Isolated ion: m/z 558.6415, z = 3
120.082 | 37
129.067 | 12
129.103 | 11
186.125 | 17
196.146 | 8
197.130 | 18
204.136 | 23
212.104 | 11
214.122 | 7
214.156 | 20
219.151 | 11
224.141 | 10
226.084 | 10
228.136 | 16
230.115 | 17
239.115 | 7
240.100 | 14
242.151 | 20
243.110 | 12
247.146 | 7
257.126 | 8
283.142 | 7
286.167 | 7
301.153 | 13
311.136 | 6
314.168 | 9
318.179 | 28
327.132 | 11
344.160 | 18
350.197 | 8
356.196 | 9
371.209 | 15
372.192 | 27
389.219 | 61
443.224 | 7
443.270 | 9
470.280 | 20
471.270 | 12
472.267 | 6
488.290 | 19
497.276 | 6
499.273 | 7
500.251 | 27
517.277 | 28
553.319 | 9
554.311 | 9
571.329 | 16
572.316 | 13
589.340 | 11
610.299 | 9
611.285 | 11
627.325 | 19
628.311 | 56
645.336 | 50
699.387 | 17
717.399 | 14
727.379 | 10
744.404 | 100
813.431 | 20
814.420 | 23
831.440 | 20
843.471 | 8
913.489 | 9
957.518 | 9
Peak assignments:
immonium F 120.082
y1-H2O 129.103
y2-H2O 186.125
y2 204.136
int. TQ-H2O 212.104
int. NV 214.122
a2 214.156
int. FV-CO 219.151
b2-H2O 224.141
int. VQ 228.136
int. TQ 230.115
b2 242.151
int. QN 243.110
int. FV 247.146
int. QQ 257.126
y3-NH3 301.153
y3 318.179
int. TQN 344.160
int. VQQ 356.196
b3-H2O 371.209
b3-NH3 372.192
b3 389.219
b4-H2O 470.280
b4 488.290
y5-NH3 500.251
y5 517.277
b5-H2O 571.329
b5-NH3 572.316
b5 589.340
y6-NH3 628.311
y6 645.336
b6-H2O 699.387
b6 717.399
y7-NH3 727.379
y7 744.404
b7-H2O 813.431
b7-NH3 814.420
b7 831.440
y8 843.471
b8-NH3 913.489
y9 957.518
Proposed peptides:
#1 QLFVTQNVVQQANGK	0.99
PTMs: none
Theoretical neutral mass: 1672.8897 Da
Precursor error: +7.8 ppm
Share of listed intensity explained: 80%
Protein: Cell division cycle protein 20 homolog B (CDC20B, Q86Y33)
Protein positions: 167-181
Species: Homo sapiens

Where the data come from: The sample originates from Homo sapiens. Cleaved with trypsin. The peptide ions were fragmented by HCD.